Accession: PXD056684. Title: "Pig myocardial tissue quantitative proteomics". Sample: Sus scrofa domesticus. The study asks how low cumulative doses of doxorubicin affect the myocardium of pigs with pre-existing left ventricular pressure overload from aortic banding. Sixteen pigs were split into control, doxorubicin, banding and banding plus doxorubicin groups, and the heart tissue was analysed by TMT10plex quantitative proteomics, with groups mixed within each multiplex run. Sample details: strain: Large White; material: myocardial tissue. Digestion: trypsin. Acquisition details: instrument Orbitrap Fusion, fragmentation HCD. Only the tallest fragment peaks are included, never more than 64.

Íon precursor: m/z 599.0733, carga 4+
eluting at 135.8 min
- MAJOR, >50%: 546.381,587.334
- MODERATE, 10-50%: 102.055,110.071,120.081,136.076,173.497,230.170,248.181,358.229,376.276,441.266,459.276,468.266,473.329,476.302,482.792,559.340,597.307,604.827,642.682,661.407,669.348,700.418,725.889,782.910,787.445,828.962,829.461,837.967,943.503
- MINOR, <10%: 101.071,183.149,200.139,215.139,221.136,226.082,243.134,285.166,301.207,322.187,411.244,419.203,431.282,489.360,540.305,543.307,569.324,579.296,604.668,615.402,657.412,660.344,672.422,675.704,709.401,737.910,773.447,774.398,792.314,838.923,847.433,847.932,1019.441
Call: [+229.1629]-AGTQIENIEEDFRDGLK[+229.1629]
How sure: near certain, 99%
Modified residues: a TMT 6/10/11-plex tag on the N-terminus and a TMT 6/10/11-plex tag on K17
Chemical formula: C98[13C]8H171N25[15N]2O35
Precursor mass error: +0.0 ppm
Intensity explained: 64%
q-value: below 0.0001
Marked peaks: 101.07: immonium Q, 102.06: immonium E, 120.08: immonium F, 215.14: internal IE-CO, 230.17: cleaved tag, 243.13: internal IE, 301.21: b1, 358.23: b2, 376.28: y1, 419.20: internal DFR, 431.28: a3, 441.27: b3-H2O, 459.28: b3, 482.79: y6++, 489.36: y2, 540.31: y7++, 546.38: y3, 559.34: a4, 569.32: b4-H2O, 587.33: b4, 604.83: y8++, 660.34: y9-H2O++, 661.41: y4, 669.35: y9++, 672.42: a5, 700.42: b5, 725.89: y10++, 774.40: y11-NH3++, 782.91: y11++, 829.46: b6, 838.92: y12-NH3++, 847.43: y12++, 847.93: y12++ M+1, 943.50: b7